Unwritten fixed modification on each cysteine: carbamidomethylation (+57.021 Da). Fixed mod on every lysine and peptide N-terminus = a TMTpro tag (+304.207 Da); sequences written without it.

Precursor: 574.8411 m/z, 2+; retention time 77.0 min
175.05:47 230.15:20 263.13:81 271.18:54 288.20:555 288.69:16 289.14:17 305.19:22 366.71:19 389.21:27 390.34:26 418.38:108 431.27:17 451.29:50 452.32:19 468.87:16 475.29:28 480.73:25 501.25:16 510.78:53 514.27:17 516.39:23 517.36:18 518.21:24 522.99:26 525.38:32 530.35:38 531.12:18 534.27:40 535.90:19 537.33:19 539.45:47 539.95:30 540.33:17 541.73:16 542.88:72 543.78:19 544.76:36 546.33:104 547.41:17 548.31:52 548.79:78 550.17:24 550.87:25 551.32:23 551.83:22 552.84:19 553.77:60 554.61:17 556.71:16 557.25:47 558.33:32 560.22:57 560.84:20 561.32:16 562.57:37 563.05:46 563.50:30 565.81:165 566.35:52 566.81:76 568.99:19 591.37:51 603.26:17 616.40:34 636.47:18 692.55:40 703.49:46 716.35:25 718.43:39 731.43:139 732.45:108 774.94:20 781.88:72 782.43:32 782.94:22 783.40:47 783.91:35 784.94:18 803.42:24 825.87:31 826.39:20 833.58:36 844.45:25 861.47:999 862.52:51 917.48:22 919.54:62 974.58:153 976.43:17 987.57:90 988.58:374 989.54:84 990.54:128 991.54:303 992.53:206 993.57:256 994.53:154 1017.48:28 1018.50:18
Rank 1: LGAWELR
Confidence: secure, 99%
Chemical formula: C47[13C]7H86N12[15N]2O13
Bond coverage: 6 of 6
Species: Streptomyces formicae
Observed mass: 1147.668 Da
Peak labels: y1 (175.05) | y2-NH3 (271.18) | y2 (288.20) | b1 (418.38) | b2 (475.29) | b3 (546.33) | b3 iso1 (547.41) | parent-H2O^2+ (565.81) | y6 (731.43) | b4 (732.45) | b5 (861.47) | b5 iso1 (862.52) | b6 (974.58)

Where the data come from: The origin of the sample is Streptomyces formicae. Protein digestion was performed with trypsin. The spectra come from Orbitrap Eclipse, and fragmentation was by CID. Fragment m/z values are accurate only to about 0.5.